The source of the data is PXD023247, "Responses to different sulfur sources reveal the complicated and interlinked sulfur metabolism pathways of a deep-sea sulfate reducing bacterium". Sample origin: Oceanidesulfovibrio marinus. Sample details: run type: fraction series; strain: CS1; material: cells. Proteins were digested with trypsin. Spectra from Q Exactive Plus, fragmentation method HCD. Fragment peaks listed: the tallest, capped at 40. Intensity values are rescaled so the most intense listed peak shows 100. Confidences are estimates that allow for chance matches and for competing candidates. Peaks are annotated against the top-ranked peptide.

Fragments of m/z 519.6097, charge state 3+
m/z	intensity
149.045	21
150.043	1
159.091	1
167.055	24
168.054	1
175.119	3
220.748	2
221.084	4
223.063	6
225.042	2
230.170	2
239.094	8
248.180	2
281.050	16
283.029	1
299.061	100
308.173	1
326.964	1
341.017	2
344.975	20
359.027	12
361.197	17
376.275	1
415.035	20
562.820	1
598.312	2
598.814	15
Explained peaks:
175.12,y1 +R
361.20,y2 +W
308.17,b3 2+ +[+229.1629]-DRN
598.81,b9 2+
598.31,b3-NH3
159.09,imm W
230.17,cleaved tag
Possible identities: {"[+229.1629]-DRNPGALQDWR": 0.90}
Precursor error: +0.9 ppm
Bond coverage: 3 of 10
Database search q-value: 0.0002
Order not fixed by the main ion series: D1-N3, P4-D9